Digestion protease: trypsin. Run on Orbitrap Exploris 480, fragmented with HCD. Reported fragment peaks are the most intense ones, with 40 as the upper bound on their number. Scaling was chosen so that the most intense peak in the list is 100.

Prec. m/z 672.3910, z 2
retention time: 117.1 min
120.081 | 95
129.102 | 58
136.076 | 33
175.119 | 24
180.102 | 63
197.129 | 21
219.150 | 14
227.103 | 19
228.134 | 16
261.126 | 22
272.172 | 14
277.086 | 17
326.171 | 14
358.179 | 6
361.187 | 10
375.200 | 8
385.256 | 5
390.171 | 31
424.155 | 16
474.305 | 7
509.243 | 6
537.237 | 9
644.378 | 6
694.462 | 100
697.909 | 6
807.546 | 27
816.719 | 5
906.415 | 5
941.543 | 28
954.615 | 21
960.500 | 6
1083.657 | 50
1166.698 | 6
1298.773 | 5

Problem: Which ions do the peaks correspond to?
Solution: 120.081 (imm F), 175.119 (y1), 197.129 (b2-CH4SO), 261.126 (b2), 272.172 (y2), 277.086 (int M(+15.99)E), 326.171 (b3-CH4SO), 385.256 (y3), 390.171 (b3), 424.155 (int M(+15.99)EF), 509.243 (a4), 537.237 (b4), 694.462 (y6), 807.546 (y7), 954.615 (y8), 1083.657 (y9), 1166.698 (y10-CH4SO)

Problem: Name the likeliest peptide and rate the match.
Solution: IM(+15.99)EFLPVLLPR
Reliability: 0.99

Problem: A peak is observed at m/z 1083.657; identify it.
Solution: That's y9 at m/z 1083.657, in other words the last 9 residues (EFLPVLLPR), charge 1+.

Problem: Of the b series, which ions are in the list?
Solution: b2, b3 and b4.